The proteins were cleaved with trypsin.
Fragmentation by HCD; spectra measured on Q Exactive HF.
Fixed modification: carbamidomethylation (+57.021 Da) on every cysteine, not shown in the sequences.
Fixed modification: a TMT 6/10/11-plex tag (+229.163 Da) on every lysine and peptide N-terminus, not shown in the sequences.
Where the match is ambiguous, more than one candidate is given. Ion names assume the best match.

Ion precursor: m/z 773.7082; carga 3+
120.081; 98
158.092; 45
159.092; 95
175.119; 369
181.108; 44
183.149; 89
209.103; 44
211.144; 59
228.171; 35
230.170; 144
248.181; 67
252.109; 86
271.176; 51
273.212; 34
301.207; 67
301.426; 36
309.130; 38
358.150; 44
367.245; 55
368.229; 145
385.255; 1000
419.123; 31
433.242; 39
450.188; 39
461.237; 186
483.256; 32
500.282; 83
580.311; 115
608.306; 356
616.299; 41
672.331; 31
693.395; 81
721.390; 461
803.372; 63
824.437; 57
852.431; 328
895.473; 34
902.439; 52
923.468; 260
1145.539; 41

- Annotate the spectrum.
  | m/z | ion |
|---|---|
| 175.119 | y1 |
| 385.255 | y3 |
| 500.282 | y4 |
| 672.331 | y6 |
| 803.372 | y7 |
| 902.439 | y8 |
| 1145.539 | y10 |
| 301.207 | b1 |
| 461.237 | b2 |
| 608.306 | b3 |
| 721.390 | b4 |
| 852.431 | b5 |
| 923.468 | b6 |
| 616.299 | b9^2 |
| 158.092 | y1-17 |
| 271.176 | y2-17 |
| 367.245 | y3-18 |
| 368.229 | y3-17 |
| 483.256 | y4-17 |
| 273.212 | a1 |
| 433.242 | a2 |
| 580.311 | a3 |
| 693.395 | a4 |
| 824.437 | a5 |
| 895.473 | a6 |
| 181.108 | AH-28 internal |
| 183.149 | PL-28 internal |
| 209.103 | AH internal |
| 211.144 | PL internal |
| 252.109 | HN internal |
| 309.130 | HNG internal |
| 358.150 | NGW internal |
| 419.123 | MGDD internal |
| 120.081 | Imm-F |
| 159.092 | Imm-W |
| 230.170 | cleaved tag |

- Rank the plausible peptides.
  ACFLMAHNGWVMGDDPLR (prob. 99%)

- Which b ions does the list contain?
  b1, b2, b3, b4, b5, b6 and b9.